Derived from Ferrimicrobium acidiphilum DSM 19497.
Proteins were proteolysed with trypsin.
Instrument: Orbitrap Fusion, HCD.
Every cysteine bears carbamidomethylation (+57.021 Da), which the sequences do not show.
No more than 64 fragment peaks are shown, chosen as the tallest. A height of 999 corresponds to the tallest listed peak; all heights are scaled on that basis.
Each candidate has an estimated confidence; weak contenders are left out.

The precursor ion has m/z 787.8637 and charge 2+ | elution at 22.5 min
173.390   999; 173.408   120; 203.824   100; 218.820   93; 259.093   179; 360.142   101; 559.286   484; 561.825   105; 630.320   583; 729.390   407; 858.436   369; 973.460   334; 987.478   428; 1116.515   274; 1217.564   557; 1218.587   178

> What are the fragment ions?
559.29 = y5 | 630.32 = y6 +A | 729.39 = y7 +V | 858.44 = y8 +E | 987.48 = y9 +E | 1116.52 = y10 +E | 1217.56 = y11 +T | 259.09 = b2 +EE | 360.14 = TEE internal

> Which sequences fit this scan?
  EEVTEEEVAPSAER (0.99)

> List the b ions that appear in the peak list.
b2.